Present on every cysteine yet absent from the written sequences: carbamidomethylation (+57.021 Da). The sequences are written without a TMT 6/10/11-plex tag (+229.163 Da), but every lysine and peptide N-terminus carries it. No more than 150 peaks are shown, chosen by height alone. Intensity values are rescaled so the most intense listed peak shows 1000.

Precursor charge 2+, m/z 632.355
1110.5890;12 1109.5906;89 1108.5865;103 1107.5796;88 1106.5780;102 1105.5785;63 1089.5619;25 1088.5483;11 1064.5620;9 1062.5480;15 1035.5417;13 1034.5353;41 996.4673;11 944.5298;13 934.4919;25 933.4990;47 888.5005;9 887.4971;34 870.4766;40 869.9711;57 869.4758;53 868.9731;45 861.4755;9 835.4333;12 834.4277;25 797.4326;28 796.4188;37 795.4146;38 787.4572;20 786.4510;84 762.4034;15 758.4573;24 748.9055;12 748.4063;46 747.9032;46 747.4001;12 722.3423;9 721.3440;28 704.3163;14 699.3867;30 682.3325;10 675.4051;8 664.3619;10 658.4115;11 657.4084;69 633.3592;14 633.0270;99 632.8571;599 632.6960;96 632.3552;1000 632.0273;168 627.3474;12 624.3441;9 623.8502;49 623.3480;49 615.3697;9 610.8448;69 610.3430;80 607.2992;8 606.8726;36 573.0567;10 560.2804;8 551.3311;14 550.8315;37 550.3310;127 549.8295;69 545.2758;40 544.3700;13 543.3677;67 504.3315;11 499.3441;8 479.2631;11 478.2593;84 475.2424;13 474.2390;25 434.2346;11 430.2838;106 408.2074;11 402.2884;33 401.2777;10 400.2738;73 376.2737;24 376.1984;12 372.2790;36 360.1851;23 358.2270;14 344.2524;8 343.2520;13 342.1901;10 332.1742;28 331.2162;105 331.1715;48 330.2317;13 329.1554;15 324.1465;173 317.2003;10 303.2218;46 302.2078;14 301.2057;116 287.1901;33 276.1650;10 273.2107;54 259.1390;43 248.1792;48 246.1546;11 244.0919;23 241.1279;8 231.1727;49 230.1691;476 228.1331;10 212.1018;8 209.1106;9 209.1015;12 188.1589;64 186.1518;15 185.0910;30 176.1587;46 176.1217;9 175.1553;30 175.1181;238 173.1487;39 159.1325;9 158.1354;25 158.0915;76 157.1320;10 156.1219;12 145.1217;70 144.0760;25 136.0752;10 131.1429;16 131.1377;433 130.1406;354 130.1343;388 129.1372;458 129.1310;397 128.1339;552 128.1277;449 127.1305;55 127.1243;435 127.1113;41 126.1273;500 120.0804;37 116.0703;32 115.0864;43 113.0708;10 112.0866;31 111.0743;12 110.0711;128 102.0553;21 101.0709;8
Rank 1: TVINETTTR (confidence 99%)
PTMs: only the fixed ones
Formula: C50[13C]4H95N14[15N]O19
Bonds covered: 8 of 8
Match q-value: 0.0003
Protein: Structural maintenance of chromosomes protein 4 (Smc4, Q8CG47)
Organism: Mus musculus
Assignments: [(102.0553, "imm E"), (112.0866, "imm R-NH3"), (126.1273, "reporter ion"), (127.1243, "reporter ion"), (127.1305, "reporter ion"), (128.1277, "reporter ion"), (128.1339, "reporter ion"), (129.1310, "reporter ion"), (129.1372, "reporter ion"), (130.1343, "reporter ion"), (130.1406, "reporter ion"), (131.1377, "reporter ion"), (131.1429, "reporter ion"), (158.0915, "y1-NH3"), (175.1181, "y1"), (176.1217, "y1 isotope"), (230.1691, "intact tag"), (231.1727, "intact tag isotope"), (259.1390, "y2-NH3"), (276.1650, "y2"), (303.2218, "a1"), (331.2162, "b1"), (360.1851, "y3-NH3"), (402.2884, "a2"), (430.2838, "b2"), (478.2593, "y4"), (479.2631, "y4 isotope"), (543.3677, "b3"), (544.3700, "b3 isotope"), (607.2992, "y5"), (623.3480, "precursor-H2O(2+)"), (623.8502, "precursor-H2O(2+) isotope"), (632.3552, "precursor(2+)"), (632.8571, "precursor(2+) isotope"), (633.3592, "precursor(2+) 2nd isotope"), (657.4084, "b4"), (658.4115, "b4 isotope"), (704.3163, "y6-NH3"), (721.3440, "y6"), (722.3423, "y6 isotope"), (758.4573, "a5"), (786.4510, "b5"), (787.4572, "b5 isotope"), (834.4277, "y7"), (835.4333, "y7 isotope"), (887.4971, "b6"), (888.5005, "b6 isotope"), (933.4990, "y8")]

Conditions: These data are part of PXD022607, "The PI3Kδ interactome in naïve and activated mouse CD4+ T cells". Taxonomy: Mus musculus. Experimental condition: material: CD4+ T cell blasts; extract: streptavidin affinity purification; mixed: p110δ-AviTag vs control pull-down, unstimulated vs TCR-stimulated. Proteolysis was carried out with trypsin. These are HCD spectra acquired on Q Exactive Plus.